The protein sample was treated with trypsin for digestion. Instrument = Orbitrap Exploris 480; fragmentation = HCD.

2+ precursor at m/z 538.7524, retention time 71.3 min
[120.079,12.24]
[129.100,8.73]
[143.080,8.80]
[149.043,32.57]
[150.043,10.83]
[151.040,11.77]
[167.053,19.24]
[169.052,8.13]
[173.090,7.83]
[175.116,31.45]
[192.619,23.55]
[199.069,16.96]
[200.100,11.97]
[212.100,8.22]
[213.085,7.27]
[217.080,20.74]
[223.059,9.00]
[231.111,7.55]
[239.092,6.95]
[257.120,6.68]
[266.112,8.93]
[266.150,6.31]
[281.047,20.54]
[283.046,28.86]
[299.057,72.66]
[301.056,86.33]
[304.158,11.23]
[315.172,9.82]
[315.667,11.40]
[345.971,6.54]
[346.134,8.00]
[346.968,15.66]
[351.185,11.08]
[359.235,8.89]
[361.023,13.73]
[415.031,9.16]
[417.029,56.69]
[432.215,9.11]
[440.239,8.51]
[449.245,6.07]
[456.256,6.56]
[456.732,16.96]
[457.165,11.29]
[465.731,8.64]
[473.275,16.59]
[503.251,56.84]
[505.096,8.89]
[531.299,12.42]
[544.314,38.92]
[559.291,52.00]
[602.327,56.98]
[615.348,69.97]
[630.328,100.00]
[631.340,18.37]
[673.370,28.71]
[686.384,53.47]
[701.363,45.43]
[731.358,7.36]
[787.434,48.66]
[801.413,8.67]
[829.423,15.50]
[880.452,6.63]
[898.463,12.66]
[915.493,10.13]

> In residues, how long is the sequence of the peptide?
9 residues long.

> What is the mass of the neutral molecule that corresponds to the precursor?
1075.490 Da, calculated as (m/z − 1.00728) × 2.

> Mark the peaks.
175.116 = y_1+ | 304.158 = y_2+ | 432.215 = y_3+ | 503.251 = y_4+ | 731.358 = y_6+ | 346.134 = b_3+ | 457.165 = b_4-H2O+ | 231.111 = a_2+ | 120.079 = F immonium

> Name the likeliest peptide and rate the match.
{"(pyro)-QFSEVAQER": "high, 99%"}
Likely also present: RGTPFAAQTAAANAIR (3+), giving 315.172 = b_3+ | 359.235 = y_3+ | 473.275 = y_4+ | 544.314 = y_5+ | 559.291 = b_5+ | 615.348 = y_6+ | 630.328 = b_6+ | 686.384 = y_7+ | 701.363 = b_7+ | 787.434 = y_8+ | 829.423 = b_8+ | 915.493 = y_9+